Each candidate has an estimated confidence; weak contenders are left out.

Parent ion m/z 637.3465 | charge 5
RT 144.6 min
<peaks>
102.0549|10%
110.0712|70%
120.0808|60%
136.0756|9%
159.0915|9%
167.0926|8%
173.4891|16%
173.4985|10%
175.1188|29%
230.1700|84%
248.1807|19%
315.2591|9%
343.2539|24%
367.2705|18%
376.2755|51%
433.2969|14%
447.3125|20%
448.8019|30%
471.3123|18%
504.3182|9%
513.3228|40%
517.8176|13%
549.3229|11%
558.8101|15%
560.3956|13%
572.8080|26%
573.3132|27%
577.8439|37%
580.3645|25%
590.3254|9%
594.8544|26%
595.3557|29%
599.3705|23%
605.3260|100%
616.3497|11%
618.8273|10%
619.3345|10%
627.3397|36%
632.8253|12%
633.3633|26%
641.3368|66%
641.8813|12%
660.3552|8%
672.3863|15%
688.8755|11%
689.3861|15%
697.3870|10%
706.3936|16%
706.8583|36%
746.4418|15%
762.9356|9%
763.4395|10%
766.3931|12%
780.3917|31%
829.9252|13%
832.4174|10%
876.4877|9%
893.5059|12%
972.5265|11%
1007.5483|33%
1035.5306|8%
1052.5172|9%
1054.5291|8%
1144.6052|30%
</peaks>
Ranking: {"(+229.16)-LQQFFNHHMFVLEQEEYK(+229.16)K(+229.16)": 0.99}
PTMs: a TMT 6/10/11-plex tag on the N-terminus, a TMT 6/10/11-plex tag on K18 and a TMT 6/10/11-plex tag on K19; Chemical formula: C140[13C]12H227N32[15N]3O37S; Precursor mass error: -1.0 ppm; Bond coverage: 17 of 18; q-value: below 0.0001; Residues the ladder does not order: E13-Q14
Peak assignments:
Imm-E: 102.0549
Imm-H: 110.0712
Imm-F: 120.0808
Imm-Y: 136.0756
tag ion: 230.1700
a(1): 315.2591
b(1): 343.2539
y(2) 2+: 367.2705
y(1): 376.2755
y(3) 2+: 448.8019
b(2): 471.3123
y(4)-H2O 2+: 504.3182
y(4) 2+: 513.3228
b(7) 2+: 572.8080
b(7) 2+ isotope: 573.3132
y(5) 2+: 577.8439
b(3): 599.3705
b(8)-NH3 2+: 632.8253
y(6)-NH3 2+: 633.3633
b(8) 2+: 641.3368
y(7)-H2O 2+: 697.3870
y(7) 2+: 706.3936
b(9) 2+: 706.8583
b(4): 746.4418
y(8) 2+: 762.9356
y(8) 2+ isotope: 763.4395
b(10) 2+: 780.3917
b(11) 2+: 829.9252
b(5)-NH3: 876.4877
b(5): 893.5059
b(6): 1007.5483
b(7): 1144.6052

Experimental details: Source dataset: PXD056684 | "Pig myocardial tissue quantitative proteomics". Organism(s): Sus scrofa domesticus. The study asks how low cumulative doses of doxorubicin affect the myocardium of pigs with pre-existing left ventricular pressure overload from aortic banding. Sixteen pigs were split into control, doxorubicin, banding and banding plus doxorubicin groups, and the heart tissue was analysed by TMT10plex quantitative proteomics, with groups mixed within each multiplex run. Sample details: strain: Large White; material: myocardial tissue. The sample was digested using trypsin. The peptide ions were fragmented by HCD; the mass spectrometer was Orbitrap Fusion.